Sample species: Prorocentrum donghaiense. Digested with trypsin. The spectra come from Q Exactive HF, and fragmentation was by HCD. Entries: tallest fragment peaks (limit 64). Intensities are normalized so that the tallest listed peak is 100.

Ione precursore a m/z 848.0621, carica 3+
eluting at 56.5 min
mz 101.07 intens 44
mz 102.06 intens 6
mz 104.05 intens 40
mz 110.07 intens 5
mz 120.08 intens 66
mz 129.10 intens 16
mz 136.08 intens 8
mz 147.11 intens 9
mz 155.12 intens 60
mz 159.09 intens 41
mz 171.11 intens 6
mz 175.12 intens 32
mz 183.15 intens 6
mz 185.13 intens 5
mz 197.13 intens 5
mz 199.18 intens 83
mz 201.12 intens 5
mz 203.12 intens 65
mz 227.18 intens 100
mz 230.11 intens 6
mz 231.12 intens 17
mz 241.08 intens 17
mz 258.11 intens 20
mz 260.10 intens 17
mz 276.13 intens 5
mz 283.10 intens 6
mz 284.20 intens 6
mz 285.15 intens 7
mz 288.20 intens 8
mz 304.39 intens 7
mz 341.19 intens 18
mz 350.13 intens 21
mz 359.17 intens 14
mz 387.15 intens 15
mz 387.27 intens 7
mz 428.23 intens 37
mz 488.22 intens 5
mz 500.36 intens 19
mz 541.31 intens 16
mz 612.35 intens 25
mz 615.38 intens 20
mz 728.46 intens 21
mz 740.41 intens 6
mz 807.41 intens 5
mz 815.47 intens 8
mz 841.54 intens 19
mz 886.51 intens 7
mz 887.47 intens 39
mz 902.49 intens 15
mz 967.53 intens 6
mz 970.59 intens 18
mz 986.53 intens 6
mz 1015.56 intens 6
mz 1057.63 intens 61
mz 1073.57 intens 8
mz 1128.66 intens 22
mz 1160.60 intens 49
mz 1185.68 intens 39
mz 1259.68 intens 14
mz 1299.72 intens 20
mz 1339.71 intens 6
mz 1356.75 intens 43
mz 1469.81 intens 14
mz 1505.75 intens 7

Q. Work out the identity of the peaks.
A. immonium Q = 101.07 | immonium E = 102.06 | immonium M = 104.05 | immonium H = 110.07 | immonium F = 120.08 | y1-H2O = 129.10 | y1 = 147.11 | immonium W = 159.09 | a2 = 203.12 | b2 = 231.12 | y3 = 341.19 | int(SFD) = 350.13 | b3 = 359.17 | int(QEE) = 387.15 | y4 = 428.23 | b4 = 488.22 | y5 = 541.31 | y6 = 612.35 | y7 = 740.41 | y8 = 887.47 | y14 = 1505.75

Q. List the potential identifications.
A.
1. VMQEEWSFDM(ox)VSAVFQAISHGK, 0.99